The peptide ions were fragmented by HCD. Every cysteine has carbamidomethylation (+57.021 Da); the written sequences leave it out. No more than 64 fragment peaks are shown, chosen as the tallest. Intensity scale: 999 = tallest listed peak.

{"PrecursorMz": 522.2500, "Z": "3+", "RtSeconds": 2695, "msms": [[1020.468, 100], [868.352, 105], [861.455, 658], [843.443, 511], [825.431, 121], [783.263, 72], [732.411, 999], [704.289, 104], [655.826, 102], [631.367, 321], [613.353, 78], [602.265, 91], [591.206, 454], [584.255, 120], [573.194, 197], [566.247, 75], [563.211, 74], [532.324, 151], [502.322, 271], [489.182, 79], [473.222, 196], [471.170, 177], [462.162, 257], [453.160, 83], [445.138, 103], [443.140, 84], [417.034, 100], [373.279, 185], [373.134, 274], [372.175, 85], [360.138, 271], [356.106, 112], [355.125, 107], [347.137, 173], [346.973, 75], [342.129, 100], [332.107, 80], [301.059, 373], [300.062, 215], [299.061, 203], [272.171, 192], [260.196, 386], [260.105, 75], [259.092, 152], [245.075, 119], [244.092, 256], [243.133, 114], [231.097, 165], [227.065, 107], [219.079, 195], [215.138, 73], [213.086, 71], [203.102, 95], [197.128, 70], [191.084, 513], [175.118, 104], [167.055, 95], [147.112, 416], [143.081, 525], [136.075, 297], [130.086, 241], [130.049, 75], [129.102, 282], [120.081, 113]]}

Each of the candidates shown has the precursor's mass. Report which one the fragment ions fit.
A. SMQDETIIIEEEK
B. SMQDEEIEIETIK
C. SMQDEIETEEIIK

C = SMQDEIETEEIIK. For the b and y ions, the match counts are 6 for A, 7 for B and 12 for C.

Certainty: very high
Interpreted peaks: y6 = 732.411; y7 = 861.455; a2 = 191.084; y7-H2O = 843.443; b5 = 591.206; y1 = 147.112; y2 = 260.196; y5 = 631.367; y1-H2O = 129.102; internal-QDE = 373.134; y4 = 502.322; internal-ETE = 360.138; b4 = 462.162; internal-QD = 244.092; y1-NH3 = 130.086; b5-H2O = 573.194; internal-EIET = 473.222; b2 = 219.079; y3 = 373.279; b3 = 347.137; internal-ET = 231.097; internal-EE = 259.092; internal-DE = 245.075; internal-EI = 243.133; internal-QDE-H2O = 355.125; internal-DE-H2O = 227.065; b6 = 704.289; b4-NH3 = 445.138; internal-ETE-H2O = 342.129; internal-ET-CO = 203.102; internal-EIE = 372.175; internal-ETEE = 489.182; y5-H2O = 613.353; internal-MQ = 260.105; a5 = 563.211; internal-EI-CO = 215.138; internal-ET-H2O = 213.086